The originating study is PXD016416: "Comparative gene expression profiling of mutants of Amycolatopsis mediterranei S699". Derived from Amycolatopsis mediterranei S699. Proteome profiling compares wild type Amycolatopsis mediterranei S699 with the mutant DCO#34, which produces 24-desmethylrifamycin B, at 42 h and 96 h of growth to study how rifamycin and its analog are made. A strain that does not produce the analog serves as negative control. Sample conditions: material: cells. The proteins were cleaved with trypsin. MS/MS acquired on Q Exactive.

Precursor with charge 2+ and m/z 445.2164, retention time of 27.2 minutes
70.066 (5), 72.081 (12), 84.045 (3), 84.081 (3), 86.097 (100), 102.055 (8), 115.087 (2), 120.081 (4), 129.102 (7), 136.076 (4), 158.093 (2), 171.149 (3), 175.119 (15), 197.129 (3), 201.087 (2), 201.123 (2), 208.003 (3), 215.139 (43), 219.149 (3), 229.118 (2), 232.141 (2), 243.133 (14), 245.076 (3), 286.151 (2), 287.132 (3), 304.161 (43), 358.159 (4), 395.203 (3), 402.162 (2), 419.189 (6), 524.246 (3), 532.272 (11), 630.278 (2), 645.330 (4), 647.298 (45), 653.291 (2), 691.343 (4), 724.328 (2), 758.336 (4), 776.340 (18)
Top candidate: LEDLDER, confident, 99%
Monoisotopic mass: 888.4189 Da; Share of listed intensity explained: 82%; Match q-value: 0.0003; Protein: Cell division protein DivIVA (RAM_41685, A0A9R0P5S6); Residues: 90-96
Ions assigned: y1 (175.119) | y2 (304.161) | y3 (419.189) | y4 (532.272) | y5 (647.298) | y6 (776.340) | b2 (243.133) | b3 (358.159) | y1-NH3 (158.093) | y2-H2O (286.151) | y2-NH3 (287.132) | y3-NH3 (402.162) | y6-H2O (758.336) | a2 (215.139) | int DL-CO (201.123) | int DL (229.118) | int ED (245.076) | immonium E-H2O (84.045) | immonium L/I (86.097) | immonium E (102.055)